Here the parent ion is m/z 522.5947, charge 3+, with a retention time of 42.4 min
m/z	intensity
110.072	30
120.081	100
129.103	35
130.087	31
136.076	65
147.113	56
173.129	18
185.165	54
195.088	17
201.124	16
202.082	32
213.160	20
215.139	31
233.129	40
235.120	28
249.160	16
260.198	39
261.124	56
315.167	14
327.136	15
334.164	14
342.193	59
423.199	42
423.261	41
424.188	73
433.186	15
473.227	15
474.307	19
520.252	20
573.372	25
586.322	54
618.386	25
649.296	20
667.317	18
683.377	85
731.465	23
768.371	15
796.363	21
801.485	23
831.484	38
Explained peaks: y(1) = 147.113; y(2) = 260.198; y(3) = 423.261; y(4) = 586.322; y(5) = 683.377; y(5) 2+ = 342.193; b(6) = 667.317; b(6) 2+ = 334.164; b(7) = 796.363; y(1)-H2O = 129.103; y(1)-NH3 = 130.087; a(7) = 768.371; internal-HG = 195.088; internal-PY-CO = 233.129; internal-PH = 235.120; internal-PY = 261.124; internal-YY = 327.136; internal-HGID = 423.199; internal-PYY = 424.188; internal-PHGID = 520.252; internal-PHGIDE = 649.296; H immonium = 110.072; F immonium = 120.081; Y immonium = 136.076
Candidate: FPHGIDESPYYLK
Certainty: high, 99%
Formula: C75H104N16O21 | Calculated monoisotopic mass: 1564.7562 Da | Matched intensity: 72% | Backbone bonds with an ion: 7 of 12 | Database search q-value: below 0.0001 | Precursor neutral mass: 1564.762 Da | Order not shown by the fragments: F1-D6

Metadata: The runs appear to be proteomic (1 µg total) injections of what may be sand samples, possibly extracted with acetic acid. They fall into two groups (e1 and e2) with three runs each. The peptides come from proteins digested with trypsin. Tandem mass spectra were obtained by HCD.